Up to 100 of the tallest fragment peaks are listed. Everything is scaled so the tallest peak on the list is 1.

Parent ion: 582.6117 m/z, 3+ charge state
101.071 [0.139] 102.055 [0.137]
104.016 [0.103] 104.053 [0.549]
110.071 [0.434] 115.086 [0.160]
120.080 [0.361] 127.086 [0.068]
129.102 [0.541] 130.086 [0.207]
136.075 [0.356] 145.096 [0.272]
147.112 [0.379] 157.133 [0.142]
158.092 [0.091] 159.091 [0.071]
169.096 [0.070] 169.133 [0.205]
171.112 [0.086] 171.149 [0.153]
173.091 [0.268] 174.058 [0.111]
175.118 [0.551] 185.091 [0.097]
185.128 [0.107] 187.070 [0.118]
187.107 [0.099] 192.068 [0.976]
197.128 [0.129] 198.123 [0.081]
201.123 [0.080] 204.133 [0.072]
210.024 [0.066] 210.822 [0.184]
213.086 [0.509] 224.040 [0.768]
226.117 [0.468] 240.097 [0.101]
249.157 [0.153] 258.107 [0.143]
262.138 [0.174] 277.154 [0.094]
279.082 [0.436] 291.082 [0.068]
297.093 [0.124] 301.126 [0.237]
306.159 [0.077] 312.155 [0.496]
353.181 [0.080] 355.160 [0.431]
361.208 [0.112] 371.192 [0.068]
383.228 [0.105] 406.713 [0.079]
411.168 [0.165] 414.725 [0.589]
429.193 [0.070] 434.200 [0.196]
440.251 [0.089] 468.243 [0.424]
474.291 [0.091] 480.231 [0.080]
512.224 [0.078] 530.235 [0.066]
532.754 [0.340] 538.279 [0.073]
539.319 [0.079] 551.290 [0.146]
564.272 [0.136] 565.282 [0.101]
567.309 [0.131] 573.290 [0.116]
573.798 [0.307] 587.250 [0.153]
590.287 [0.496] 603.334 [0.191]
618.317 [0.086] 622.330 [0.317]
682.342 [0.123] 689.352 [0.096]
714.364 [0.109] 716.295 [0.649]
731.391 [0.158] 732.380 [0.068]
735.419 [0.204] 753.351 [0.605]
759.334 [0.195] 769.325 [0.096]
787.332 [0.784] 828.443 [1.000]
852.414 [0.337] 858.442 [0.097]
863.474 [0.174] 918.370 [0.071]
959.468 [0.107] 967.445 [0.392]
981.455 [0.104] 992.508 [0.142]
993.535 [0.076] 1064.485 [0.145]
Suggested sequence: HYQTGEAMPQELVDK [99%]
Calculated mass: 1744.8090 Da
Precursor error: +2.4 ppm
Explained intensity: 41%
Bond coverage: 13 of 14
Order taken from the database: H1-Y2
Peak identities:
101.071	imm(Q)
102.055	imm(E)
104.053	imm(M)
110.071	imm(H)
129.102	y1-H2O
130.086	y1-NH3
136.075	imm(Y)
147.112	y1
240.097	int GEA-H2O
258.107	int GEA
262.138	y2
301.126	b2
353.181	int QEL-H2O
355.160	int PQE
361.208	y3
371.192	int QEL
414.725	y7 2+
429.193	b3
468.243	int PQEL
474.291	y4
512.224	b4-H2O
530.235	b4
567.309	int PQELV
587.250	b5
603.334	y5
682.342	int PQELVD
714.364	y6-NH3
716.295	b6
731.391	y6
759.334	a7
769.325	b7-H2O
787.332	b7
828.443	y7
918.370	b8
959.468	y8
Looks chimeric with: TAEQLANVYR/2 at m/z 582.80, with b2 173.091, y1 175.118, y4 551.290, y5 622.330, y7 863.474, y8 992.508

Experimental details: The protease used was trypsin. The instrument in this experiment was Q Exactive HF.